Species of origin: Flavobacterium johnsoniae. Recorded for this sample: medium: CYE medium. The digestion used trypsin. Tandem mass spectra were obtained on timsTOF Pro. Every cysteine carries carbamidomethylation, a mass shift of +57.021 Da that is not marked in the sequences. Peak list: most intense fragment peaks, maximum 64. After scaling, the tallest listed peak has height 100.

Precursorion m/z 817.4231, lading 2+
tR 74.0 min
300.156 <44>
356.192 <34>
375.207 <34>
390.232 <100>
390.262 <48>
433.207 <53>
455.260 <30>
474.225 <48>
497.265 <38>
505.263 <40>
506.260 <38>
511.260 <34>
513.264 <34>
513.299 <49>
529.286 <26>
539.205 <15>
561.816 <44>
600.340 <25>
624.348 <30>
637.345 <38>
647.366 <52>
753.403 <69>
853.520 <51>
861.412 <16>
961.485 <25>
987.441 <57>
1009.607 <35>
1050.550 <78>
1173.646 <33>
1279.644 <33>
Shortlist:
* NLQDLGFDLLDDKK, probability 0.90
Modified residues: none
Molecular formula: C72H116N18O25
Precursor mass error: -2.6 ppm
Explained intensity: 29%
Backbone bonds with an ion: 5 of 13
Protein match: Transcriptional regulator, AraC family (SAMN05444388_103171, A0A1M5KQD8)
Protein positions: 53-66
Taxon: Flavobacterium johnsoniae
Measured neutral mass: 1632.832 Da
Identified fragments:
- y3, 390.232
- y4, 505.263
- y8++, 497.265
- y9, 1050.550
- b3, 356.192
- y5-H2O, 600.340
- internal-DLGF, 433.207